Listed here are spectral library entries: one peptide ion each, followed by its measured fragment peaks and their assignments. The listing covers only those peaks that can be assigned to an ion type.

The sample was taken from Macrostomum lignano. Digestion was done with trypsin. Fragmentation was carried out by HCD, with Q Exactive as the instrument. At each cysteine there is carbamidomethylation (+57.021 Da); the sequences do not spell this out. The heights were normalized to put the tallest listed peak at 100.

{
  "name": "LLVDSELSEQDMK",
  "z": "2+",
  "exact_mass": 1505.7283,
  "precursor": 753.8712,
  "mz": [101.072, 102.056, 104.053, 129.102, 130.086, 147.113, 173.129, 185.165, 187.108, 199.181, 201.124, 213.160, 215.103, 217.082, 227.176, 244.093, 278.153, 302.134, 312.155, 314.098, 328.187, 330.166, 332.109, 393.181, 445.193, 460.167, 503.229, 504.212, 521.239, 650.282, 737.314, 850.399, 979.441, 1066.473, 1181.500, 1280.569],
  "int": [17, 4, 6, 13, 5, 8, 5, 10, 4, 100, 4, 5, 6, 10, 74, 4, 16, 4, 4, 6, 5, 4, 7, 9, 7, 7, 4, 5, 12, 9, 24, 16, 5, 15, 21, 16],
  "ann": ["immonium Q", "immonium E", "immonium M", "y1-H2O", "y1-NH3", "y1", "internal LS-CO", "internal LV-CO", "internal VD-CO", "a2", "internal LS", "internal LV", "internal VD", "internal SE", "b2", "internal QD", "y2", "internal VDS", "internal SEL-H2O", "internal DSE-H2O", "internal LVD", "internal SEL", "internal DSE", "y3", "internal DSEL", "internal SEQD", "y4-H2O", "y4-NH3", "y4", "y5", "y6", "y7", "y8", "y9", "y10", "y11"]
}
ID confidence: confident